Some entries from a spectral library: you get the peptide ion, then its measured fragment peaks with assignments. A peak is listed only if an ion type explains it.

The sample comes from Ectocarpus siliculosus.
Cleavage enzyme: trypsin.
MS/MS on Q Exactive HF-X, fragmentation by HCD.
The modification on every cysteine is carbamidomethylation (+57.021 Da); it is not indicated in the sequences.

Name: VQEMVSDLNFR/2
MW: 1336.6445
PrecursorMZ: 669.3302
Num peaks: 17
101.071 100 Imm-Q
102.055 333 Imm-E
120.081 481 Imm-F
175.119 361 y1
200.139 118 a2
211.108 373 b2-NH3
228.135 999 b2
357.177 554 b3
419.204 108 y3-NH3
549.315 351 y4
610.789 215 y10-H2O++
664.345 130 y5
751.374 761 y6
850.438 421 y7
981.482 412 y8
1110.525 915 y9
1221.553 113 y10-NH3
Confidence in the match: 0.99

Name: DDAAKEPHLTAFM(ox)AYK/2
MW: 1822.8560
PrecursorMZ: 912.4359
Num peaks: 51
129.103 755 y1-H2O
130.087 71 y1-NH3
136.076 78 Imm-Y
147.113 152 y1
200.140 263 int. AK
231.061 211 b2
235.120 69 int. PH
274.103 64 a3
302.098 872 b3
310.176 208 y2
373.136 551 b4
381.213 165 y3
400.219 120 int. AAKE
464.250 64 y4-CH4SO
501.229 156 b5
528.249 86 y4
597.802 82 y10++
602.277 84 a6
612.260 310 b6-H2O
630.273 999 b6
653.315 58 y11-H2O++
675.318 101 y5
682.358 60 y6-CH4SO
694.371 62 y12-CH4SO++
722.330 94 b13++
726.366 136 y12++
746.354 109 y6
757.848 101 b14++
758.354 125 b14++ M+1
761.890 91 y13++
765.408 100 y14-CH4SO++
783.405 104 y7-CH4SO
797.410 171 y14++
797.910 183 y14++ M+1
847.401 208 y7
854.922 71 y15++
855.421 99 y15++ M+1
864.389 74 b8
880.437 802 p-CH4SO++
903.430 133 p-H2O++
960.481 128 y8
977.473 111 b9
1078.519 61 b10
1097.544 93 y9
1130.599 629 y10-CH4SO
1194.599 924 y10
1259.650 144 y11-CH4SO
1296.626 64 b12
1305.625 57 y11-H2O
1323.643 189 y11
1451.725 93 y12
Confidence in the match: 0.99

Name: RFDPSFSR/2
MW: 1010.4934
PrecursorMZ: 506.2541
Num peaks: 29
70.066 132 Imm-P
112.087 110 Imm-R-NH3
120.081 147 Imm-F
129.113 24 a1
157.109 80 y1-H2O
158.093 74 y1-NH3
175.119 264 y1
185.093 18 int. PS
245.125 94 y2-NH3
262.152 20 y2
304.177 25 b2
360.157 34 int. FDP
392.195 19 y3-NH3
401.195 19 b3-H2O
402.177 115 b3-NH3
409.219 23 y3
419.204 999 b3
497.250 95 p-H2O++
497.742 373 p-NH3++
575.296 62 y5-H2O
585.275 16 b5-H2O
593.304 995 y5
603.288 72 b5
708.331 36 y6
722.362 37 a6
750.352 61 b6
809.391 22 a7
837.389 29 b7
855.397 59 y7
Confidence in the match: 0.99

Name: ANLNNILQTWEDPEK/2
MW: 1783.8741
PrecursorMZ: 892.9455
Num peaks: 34
129.102 160 y1-H2O
130.086 70 y1-NH3
147.113 148 y1
169.061 114 b2-NH3
186.087 839 b2
199.107 78 int. PE-CO
200.139 110 int. NL-CO
227.103 122 int. PE
228.134 230 int. NL
229.093 131 int. NN
299.171 216 b3
342.176 337 int. NLN
373.208 903 y3
396.184 81 b4-NH3
413.214 85 b4
455.263 82 int. LNNI
488.232 314 y4
510.230 323 b5-NH3
527.257 175 b5
532.205 65 int. TWED
617.277 161 y5
623.314 216 b6-NH3
640.342 195 b6
736.401 79 b7-NH3
803.354 268 y6
904.404 492 y7
1014.448 109 y8-H2O
1015.437 209 y8-NH3
1032.463 298 y8
1127.544 88 y9-H2O
1145.547 999 y9
1258.623 211 y10
1372.676 189 y11
1486.710 216 y12
Confidence in the match: 0.99

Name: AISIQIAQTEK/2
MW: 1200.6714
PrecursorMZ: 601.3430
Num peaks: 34
84.045 64 Imm-E-H2O
84.081 112 Imm-K-NH3
86.097 831 Imm-L/I
101.071 120 Imm-Q
102.055 78 Imm-E
129.102 258 y1-H2O
130.087 88 y1-NH3
147.113 209 y1
157.134 999 a2
173.129 319 int. IS-CO
185.129 498 b2
200.104 42 int. AQ
201.123 179 int. IS
242.150 85 int. IQ
244.167 46 a3
254.150 221 b3-H2O
258.144 46 y2-H2O
272.160 217 b3
276.157 42 y2
313.189 37 int. QIA
329.182 116 int. SIQ
367.234 74 b4-H2O
377.203 107 y3
400.218 103 y7-H2O++
442.268 42 int. ISIQ
505.261 85 y4
513.305 43 b5
576.298 255 y5
689.383 245 y6
799.434 41 y7-H2O
800.416 158 y7-NH3
817.441 292 y7
930.530 76 y8
1017.556 360 y9
Confidence in the match: 0.99